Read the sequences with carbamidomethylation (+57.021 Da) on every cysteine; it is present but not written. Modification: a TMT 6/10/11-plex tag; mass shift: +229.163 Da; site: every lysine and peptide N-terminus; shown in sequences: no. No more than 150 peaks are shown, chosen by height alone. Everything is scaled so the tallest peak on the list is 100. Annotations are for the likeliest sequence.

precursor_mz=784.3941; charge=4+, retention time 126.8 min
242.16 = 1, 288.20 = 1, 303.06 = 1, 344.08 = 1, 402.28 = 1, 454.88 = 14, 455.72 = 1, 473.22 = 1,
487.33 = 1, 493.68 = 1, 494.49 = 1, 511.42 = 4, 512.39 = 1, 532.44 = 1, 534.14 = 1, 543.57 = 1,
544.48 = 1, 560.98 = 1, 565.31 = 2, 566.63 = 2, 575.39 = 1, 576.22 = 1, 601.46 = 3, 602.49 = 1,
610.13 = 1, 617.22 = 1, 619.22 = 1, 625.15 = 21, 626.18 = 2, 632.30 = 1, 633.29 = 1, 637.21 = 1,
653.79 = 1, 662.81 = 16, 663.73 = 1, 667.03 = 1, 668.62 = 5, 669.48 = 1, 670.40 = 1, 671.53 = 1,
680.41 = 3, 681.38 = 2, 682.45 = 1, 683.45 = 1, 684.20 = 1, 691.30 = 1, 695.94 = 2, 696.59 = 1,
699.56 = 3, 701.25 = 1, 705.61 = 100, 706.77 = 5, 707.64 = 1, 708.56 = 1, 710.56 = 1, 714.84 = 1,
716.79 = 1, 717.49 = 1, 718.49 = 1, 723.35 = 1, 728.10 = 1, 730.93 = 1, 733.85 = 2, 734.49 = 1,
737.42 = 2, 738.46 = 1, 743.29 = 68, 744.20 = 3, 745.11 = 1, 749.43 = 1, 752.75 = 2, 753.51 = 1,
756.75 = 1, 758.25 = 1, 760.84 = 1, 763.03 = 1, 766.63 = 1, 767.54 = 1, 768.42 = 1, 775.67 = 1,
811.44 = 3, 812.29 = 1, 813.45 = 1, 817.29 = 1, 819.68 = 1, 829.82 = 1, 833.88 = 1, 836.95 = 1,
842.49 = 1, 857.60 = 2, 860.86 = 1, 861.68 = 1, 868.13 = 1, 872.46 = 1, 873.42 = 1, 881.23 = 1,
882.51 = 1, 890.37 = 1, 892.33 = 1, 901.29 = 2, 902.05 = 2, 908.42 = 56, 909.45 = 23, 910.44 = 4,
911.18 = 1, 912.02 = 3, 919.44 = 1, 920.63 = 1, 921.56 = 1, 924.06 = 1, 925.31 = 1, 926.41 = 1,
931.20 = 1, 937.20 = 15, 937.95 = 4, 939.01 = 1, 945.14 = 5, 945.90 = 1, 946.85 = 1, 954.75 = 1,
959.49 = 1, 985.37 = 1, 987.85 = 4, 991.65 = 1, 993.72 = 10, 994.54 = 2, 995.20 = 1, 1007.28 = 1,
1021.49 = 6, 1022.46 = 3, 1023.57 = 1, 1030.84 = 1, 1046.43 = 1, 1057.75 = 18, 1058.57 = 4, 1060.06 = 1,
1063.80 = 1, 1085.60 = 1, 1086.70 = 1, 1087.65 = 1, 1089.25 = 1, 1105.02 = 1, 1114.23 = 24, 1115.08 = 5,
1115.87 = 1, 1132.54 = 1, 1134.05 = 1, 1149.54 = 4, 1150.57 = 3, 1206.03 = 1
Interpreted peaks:
680.41: y5
811.44: y6 +M
908.42: y7 +P
454.88: y7^2+
1021.49: y8 +L
511.42: y8^2+
1149.54: y9 +Q
937.20: b14^2+
625.15: b14^3+
993.72: b15^2+ +L
662.81: b15^3+
1057.75: b16^2+ +Q
705.61: b16^3+
1114.23: b17^2+ +L
743.29: b17^3+
681.38: y5 M+1
812.29: y6 M+1
909.45: y7 M+1
1022.46: y8 M+1
1150.57: y9 M+1
Hits:
- DQHDTFFLRDPAEALQLPMDYVQR, high, 99%
Mods: only the fixed ones | Monoisotopic mass: 3133.5494 Da | Error: -0.7 ppm | Share of listed intensity explained: 75% | Bond coverage: 6 of 23 | Source protein: Phenylalanine--tRNA ligase alpha subunit (FARSA, Q9Y285) | Organism: Homo sapiens | Neutral mass: 3133.547 Da | Stretches of unproven order: D1-A14, D20-R24

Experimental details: Organism(s): Homo sapiens. Conditions of this sample: fraction: 5. Digestion: trypsin. Instrument = Orbitrap Fusion Lumos; fragmentation = CID. Low-resolution MS/MS; allow 0.5 m/z on fragment masses.